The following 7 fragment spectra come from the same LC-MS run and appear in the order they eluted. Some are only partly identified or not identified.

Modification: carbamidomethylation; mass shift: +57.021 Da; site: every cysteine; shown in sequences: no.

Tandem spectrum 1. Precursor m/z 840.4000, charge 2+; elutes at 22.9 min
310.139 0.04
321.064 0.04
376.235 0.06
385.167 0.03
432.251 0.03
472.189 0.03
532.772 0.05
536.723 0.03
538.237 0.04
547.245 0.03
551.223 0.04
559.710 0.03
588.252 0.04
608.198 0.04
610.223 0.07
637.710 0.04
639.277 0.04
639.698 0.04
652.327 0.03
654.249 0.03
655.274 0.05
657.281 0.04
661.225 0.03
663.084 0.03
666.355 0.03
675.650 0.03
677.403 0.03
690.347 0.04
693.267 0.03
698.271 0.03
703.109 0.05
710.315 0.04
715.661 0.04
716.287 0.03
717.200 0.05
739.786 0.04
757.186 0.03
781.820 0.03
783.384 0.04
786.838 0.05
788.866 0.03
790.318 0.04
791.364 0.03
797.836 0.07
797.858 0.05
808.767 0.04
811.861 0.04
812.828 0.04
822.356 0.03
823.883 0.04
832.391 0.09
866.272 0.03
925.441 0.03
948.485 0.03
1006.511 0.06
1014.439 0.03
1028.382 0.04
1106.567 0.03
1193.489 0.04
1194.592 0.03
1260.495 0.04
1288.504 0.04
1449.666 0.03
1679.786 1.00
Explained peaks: 432.251 -> y4, 666.355 -> y6, 948.485 -> y9, 1106.567 -> y11, 1014.439 -> b10, 652.327 -> y13-H2O(2+), 710.315 -> y14-NH3(2+), 657.281 -> b6-H2O, 1679.786 -> parent
Matches: {"DKDQSTGPGQAYSIGR": 0.55}

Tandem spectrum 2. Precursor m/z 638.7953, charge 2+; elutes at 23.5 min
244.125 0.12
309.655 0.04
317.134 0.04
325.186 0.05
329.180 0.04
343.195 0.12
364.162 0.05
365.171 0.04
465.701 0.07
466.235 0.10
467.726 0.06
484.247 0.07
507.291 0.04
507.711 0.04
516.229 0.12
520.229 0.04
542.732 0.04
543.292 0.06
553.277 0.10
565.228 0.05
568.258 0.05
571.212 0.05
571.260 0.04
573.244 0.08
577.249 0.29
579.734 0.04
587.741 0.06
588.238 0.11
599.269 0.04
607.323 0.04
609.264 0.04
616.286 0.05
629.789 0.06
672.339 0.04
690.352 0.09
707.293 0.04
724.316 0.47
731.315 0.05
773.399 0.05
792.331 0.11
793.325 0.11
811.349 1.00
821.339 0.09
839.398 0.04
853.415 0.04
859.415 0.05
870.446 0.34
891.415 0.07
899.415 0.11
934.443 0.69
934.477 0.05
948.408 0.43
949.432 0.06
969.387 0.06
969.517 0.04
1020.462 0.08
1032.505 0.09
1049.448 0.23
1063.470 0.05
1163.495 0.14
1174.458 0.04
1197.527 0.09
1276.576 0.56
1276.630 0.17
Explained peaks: 364.162 -> y3, 724.316 -> y6, 811.349 -> y7, 948.408 -> y8, 329.180 -> b3, 553.277 -> b5, 707.293 -> y6-NH3, 465.701 -> y8-H2O(2+), 629.789 -> parent-H2O(2+), 1276.576 -> parent
Matches: {"EKAHSCSLCGK": 0.30}

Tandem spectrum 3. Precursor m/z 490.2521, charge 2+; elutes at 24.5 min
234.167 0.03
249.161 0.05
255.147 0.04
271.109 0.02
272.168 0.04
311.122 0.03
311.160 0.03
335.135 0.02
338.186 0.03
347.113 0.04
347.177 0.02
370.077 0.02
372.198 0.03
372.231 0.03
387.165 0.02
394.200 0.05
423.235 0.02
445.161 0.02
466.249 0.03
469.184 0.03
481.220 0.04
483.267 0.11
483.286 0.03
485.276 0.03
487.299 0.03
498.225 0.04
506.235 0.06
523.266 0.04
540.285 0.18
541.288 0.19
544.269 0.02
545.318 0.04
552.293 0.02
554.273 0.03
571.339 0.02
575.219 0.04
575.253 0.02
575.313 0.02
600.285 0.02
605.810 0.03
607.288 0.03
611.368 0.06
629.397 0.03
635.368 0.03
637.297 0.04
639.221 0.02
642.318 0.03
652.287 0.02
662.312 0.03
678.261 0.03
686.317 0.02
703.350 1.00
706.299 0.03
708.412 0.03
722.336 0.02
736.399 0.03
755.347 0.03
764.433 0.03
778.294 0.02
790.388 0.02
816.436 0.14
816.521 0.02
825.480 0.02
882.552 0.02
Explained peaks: 272.168 -> y2, 483.267 -> y4, 540.285 -> y5, 703.350 -> y6, 816.436 -> y7, 255.147 -> y2-NH3, 523.266 -> y5-NH3, 686.317 -> y6-NH3, 249.161 -> a2
Matches: {"YLYGPNPR": 0.90}
PTMs: none

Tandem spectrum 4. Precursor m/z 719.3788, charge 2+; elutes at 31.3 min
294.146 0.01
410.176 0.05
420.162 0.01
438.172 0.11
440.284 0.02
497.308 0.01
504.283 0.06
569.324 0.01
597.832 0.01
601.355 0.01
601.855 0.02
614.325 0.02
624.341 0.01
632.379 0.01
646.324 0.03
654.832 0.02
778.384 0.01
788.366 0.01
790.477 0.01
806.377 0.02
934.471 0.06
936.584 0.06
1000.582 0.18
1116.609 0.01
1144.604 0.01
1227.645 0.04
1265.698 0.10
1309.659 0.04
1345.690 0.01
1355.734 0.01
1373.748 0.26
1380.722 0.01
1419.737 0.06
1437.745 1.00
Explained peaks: 632.379 -> y5, 1000.582 -> y9, 438.172 -> b3, 806.377 -> b7, 420.162 -> b3-H2O, 788.366 -> b7-H2O, 1144.604 -> b10-H2O, 410.176 -> a3, 778.384 -> a7, 1437.745 -> parent
Matches: {"(+42.01)-M(+15.99)FTPSALSRITR": 0.35}

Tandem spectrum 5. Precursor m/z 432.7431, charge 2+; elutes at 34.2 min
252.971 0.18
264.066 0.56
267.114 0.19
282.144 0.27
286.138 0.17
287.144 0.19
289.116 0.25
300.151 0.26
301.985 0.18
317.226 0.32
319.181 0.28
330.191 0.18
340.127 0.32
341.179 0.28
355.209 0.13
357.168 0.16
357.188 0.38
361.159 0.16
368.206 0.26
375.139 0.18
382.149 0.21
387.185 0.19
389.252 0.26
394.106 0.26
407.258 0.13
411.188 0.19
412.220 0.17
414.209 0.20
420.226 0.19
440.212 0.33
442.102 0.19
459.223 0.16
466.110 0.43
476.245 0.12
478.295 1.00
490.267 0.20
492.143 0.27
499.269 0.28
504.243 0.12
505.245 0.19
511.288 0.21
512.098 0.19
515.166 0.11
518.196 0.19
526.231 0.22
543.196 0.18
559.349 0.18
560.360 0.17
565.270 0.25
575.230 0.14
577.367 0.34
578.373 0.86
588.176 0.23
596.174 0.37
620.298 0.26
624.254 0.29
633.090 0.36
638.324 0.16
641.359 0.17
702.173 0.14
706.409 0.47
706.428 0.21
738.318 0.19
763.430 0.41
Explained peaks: 407.258 -> y3, 478.295 -> y4, 577.367 -> y5, 706.409 -> y6, 763.430 -> y7, 387.185 -> b4, 389.252 -> y3-H2O, 440.212 -> b5-H2O
Matches: {"TGEVAFIK": 0.85}
PTMs: none

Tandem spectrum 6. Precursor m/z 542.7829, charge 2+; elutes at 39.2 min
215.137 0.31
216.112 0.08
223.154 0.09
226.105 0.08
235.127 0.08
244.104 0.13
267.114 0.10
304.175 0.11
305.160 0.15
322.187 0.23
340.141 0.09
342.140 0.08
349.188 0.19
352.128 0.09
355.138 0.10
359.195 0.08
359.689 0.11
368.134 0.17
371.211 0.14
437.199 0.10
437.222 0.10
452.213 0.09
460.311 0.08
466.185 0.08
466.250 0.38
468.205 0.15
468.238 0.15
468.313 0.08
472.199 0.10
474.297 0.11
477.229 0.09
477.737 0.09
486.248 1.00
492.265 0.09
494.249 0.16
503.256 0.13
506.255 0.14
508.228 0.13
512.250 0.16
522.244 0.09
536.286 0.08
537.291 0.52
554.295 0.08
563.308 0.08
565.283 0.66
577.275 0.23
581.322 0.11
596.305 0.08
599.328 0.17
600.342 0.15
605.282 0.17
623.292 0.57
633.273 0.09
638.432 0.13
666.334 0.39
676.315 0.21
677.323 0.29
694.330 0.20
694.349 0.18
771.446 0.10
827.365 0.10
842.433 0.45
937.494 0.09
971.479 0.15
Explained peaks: 349.188 -> y3, 486.248 -> y4, 842.433 -> y7, 971.479 -> y8, 599.328 -> b5, 468.238 -> y4-H2O, 477.229 -> y8-H2O(2+), 477.737 -> y8-NH3(2+), 359.689 -> b6-H2O(2+), 215.137 -> a2, 322.187 -> internal LHA, 340.141 -> internal HAM, 494.249 -> internal GWLH
Matches: {"LEGWLHAMK": 0.65}

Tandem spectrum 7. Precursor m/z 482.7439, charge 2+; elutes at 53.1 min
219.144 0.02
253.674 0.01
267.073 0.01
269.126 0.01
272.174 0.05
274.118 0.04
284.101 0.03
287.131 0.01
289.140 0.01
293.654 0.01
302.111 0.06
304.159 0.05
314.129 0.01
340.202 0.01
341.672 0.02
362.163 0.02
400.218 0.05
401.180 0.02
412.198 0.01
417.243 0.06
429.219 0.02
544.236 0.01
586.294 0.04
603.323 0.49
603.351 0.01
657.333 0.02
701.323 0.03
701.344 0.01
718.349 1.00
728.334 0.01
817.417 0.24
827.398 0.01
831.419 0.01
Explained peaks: 304.159 -> y2, 417.243 -> y3, 603.323 -> y4, 718.349 -> y5, 817.417 -> y6, 287.131 -> y2-NH3, 400.218 -> y3-NH3, 586.294 -> y4-NH3, 293.654 -> y4-NH3(2+), 701.323 -> y5-NH3, 274.118 -> internal DW-CO, 302.111 -> internal DW, 401.180 -> internal VDW, 544.236 -> internal DWIE
Matches: {"FVDWIER": 0.90}
PTMs: none

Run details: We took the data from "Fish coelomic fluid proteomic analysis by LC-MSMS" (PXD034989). The peptides come from proteins digested with trypsin. The spectra were recorded on timsTOF Pro.